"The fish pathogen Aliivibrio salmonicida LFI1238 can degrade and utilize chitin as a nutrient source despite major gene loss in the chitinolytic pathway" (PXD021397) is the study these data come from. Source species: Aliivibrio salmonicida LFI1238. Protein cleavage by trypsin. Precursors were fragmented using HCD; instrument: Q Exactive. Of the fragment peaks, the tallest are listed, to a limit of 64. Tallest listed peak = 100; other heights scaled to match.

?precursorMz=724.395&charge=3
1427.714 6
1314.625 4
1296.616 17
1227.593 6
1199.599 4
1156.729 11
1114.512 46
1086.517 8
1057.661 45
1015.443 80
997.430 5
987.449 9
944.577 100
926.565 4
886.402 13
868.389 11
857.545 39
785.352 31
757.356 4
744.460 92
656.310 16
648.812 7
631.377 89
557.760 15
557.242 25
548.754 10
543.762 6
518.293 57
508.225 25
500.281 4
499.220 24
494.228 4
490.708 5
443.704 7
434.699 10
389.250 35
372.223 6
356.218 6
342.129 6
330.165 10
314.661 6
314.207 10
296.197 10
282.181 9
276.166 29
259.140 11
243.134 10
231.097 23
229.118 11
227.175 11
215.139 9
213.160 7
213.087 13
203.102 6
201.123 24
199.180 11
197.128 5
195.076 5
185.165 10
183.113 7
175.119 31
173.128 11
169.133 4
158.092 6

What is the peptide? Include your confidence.
GNRNDVETEVISLILELTR
Match confidence: 99%
Runners-up: none found

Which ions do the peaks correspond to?
158.09 (y1-NH3); 173.13 (IS-CO internal); 175.12 (y1); 183.11 (IS-H2O internal); 185.17 (VI-CO internal); 197.13 (LT-H2O internal); 199.18 (LI-CO internal); 201.12 (IS internal); 203.10 (ET-CO internal); 213.09 (ET-H2O internal); 213.16 (VI internal); 215.14 (LT internal); 227.18 (LI internal); 229.12 (VE internal); 231.10 (ET internal); 243.13 (LE internal); 259.14 (y2-NH3); 276.17 (y2); 296.20 (ISL-H2O internal); 314.21 (ISL internal); 330.17 (VET internal); 356.22 (ILE internal); 372.22 (y3-NH3); 389.25 (y3); 434.70 (b8-H2O²⁺); 443.70 (b8²⁺); 499.22 (b9-H2O²⁺); 500.28 (y4-H2O); 508.23 (b9²⁺); 518.29 (y4); 548.75 (b10-H2O²⁺); 557.24 (b5); 557.76 (b10²⁺); 631.38 (y5); 648.81 (b12-H2O²⁺); 656.31 (b6); 744.46 (y6); 757.36 (a7); 785.35 (b7); 857.55 (y7); 868.39 (b8-H2O); 886.40 (b8); 926.57 (y8-H2O); 944.58 (y8); 987.45 (a9); 997.43 (b9-H2O); 1015.44 (b9); 1057.66 (y9); 1086.52 (a10); 1114.51 (b10); 1156.73 (y10); 1199.60 (a11); 1227.59 (b11); 1296.62 (b12-H2O); 1314.63 (b12); 1427.71 (b13)